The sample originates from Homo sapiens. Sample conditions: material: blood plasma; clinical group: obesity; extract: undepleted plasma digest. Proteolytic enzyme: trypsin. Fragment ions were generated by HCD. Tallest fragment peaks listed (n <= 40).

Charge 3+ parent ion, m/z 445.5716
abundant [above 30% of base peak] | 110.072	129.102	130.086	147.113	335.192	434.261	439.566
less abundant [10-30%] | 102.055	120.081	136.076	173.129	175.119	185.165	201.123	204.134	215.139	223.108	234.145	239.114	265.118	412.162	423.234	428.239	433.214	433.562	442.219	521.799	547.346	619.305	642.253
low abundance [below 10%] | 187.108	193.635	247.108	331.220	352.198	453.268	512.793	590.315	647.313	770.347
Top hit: EYHTEKLVTSK 0.99
Molecular formula: C59H95N15O20
Theoretical neutral mass: 1333.6878 Da
Backbone bonds with an ion: 7 of 10
From protein: Fibrinogen alpha chain (FGA, P02671)
Location: 427-437
Organism: Homo sapiens
Measured neutral mass: 1333.693 Da
Stretches of unproven order: E1-Y2, T4-K6
Peaks accounted for: 102.055: a1, 110.072: imm. H, 129.102: y1-H2O, 130.086: y1-NH3, 136.076: imm. Y, 147.113: y1, 173.129: int. VT-CO, 201.123: int. VT, 234.145: y2, 239.114: int. HT, 265.118: a2, 335.192: y3, 412.162: b3-H2O, 434.261: y4, 439.566: parent-H2O+++, 442.219: b7-H2O++, 453.268: y8++, 512.793: y9-H2O++, 521.799: y9++, 547.346: y5, 642.253: b5-H2O, 770.347: b6-H2O